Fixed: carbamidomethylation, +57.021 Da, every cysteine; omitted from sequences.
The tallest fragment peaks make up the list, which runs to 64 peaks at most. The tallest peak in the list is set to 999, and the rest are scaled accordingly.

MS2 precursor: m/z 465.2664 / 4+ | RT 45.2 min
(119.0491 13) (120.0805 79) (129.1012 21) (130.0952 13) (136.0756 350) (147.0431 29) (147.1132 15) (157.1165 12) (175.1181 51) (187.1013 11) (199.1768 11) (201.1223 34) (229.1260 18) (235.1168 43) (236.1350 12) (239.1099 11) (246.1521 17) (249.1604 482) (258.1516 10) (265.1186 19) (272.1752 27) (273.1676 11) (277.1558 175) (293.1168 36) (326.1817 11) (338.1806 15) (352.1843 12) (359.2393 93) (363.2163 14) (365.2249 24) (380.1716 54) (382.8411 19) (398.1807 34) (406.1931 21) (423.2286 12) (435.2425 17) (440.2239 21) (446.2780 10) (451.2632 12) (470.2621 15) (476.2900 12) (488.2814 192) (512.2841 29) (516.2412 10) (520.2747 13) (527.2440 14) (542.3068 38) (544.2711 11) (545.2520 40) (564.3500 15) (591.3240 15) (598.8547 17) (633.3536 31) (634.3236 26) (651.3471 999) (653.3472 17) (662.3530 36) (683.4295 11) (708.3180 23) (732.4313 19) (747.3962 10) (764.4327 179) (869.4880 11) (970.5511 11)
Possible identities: {"KFSLDALITHVLPFEK": "90%"}
Modified residues: none | Elemental formula: C89H140N20O23 | Cleavages seen: 11 of 15 | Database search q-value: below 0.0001 | Residues whose order the peaks leave open: K1-L4, F14-E15
Peak identities:
120.0805 → Imm-F
129.1012 → y1-H2O
147.1132 → y1
406.1931 → y3-NH3
423.2286 → y3
435.2425 → y7++
476.2900 → b4
520.2747 → y4
542.3068 → y9++
591.3240 → b5
598.8547 → y10++
633.3536 → y5
662.3530 → b6
732.4313 → y6
869.4880 → y7
970.5511 → y8

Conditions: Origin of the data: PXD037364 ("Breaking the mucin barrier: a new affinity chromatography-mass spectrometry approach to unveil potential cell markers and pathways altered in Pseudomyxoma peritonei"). The study covers Homo sapiens and Trypanosoma cruzi cruzi. The study develops an affinity chromatography protocol to deplete glycoproteins, albumin and immunoglobulins from mucinous pseudomyxoma peritonei tumours so that their proteome can be measured. Soft and hard mucin samples from low- and high-grade tumours were compared with control appendix and normal colon tissue by SWATH label-free quantification. Digestion enzyme: trypsin. Instrument | TripleTOF 6600.